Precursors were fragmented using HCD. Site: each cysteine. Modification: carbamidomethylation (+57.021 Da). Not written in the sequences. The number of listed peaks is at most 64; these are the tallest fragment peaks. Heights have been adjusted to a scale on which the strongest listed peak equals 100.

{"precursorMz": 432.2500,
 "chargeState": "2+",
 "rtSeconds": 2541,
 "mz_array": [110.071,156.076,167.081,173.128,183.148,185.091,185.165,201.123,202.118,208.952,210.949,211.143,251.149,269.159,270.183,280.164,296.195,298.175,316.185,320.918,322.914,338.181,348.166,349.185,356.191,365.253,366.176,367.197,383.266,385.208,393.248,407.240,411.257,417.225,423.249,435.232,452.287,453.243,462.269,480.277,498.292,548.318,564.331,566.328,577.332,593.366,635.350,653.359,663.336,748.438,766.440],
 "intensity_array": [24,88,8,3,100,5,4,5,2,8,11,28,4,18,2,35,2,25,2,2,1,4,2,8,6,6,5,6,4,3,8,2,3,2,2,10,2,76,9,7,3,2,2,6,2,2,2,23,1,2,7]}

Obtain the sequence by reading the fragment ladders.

Precursor at m/z 432.2500 and 2+, hence neutral mass 862.485 Da.

Stepping through the y ions from the C-terminus, beginning from water plus a proton (19.018):
y1 156.076: +137.058 = H
y2 269.159: +113.083 = L/I
y3 356.191: +87.032 = S
y4 453.243: +97.052 = P
y5 566.328: +113.085 = L/I
y6 653.359: +87.031 = S
y7 766.440: +113.081 = L/I
Step from the last y ion to MH+: 97.05 = P

With a proton (1.007) as the starting point, the b ladder from the N-terminus reads:
b2 211.143: +210.136 = a gap, perhaps L/I + P
b3 298.175: +87.032 = S
b4 411.257: +113.082 = L/I

matched_peptide = PLSLPSLH; calculated_mass = 862.491 Da. The steps do not tell L from I, so the letters chosen there are not shown by the ladders.

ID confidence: confident
Assigned peaks: a2 183.148, y1 156.076, y4 453.243, b3-18 280.164, b2 211.143, b3 298.175, H immonium 110.071, y6 653.359, y2 269.159, y4-18 435.232, b4-18 393.248, int PS-18 167.081, y7 766.440, y3 356.191, y5 566.328, int PS 185.091, int LS 201.123, y2-18 251.149, a4 383.266, y3-18 338.181, b4 411.257, int SLPS 385.208, int LS-28 173.128, y6-18 635.350, y7-18 748.438, b6-18 577.332, precursor-18^2 423.249, y5-18 548.318, a3 270.183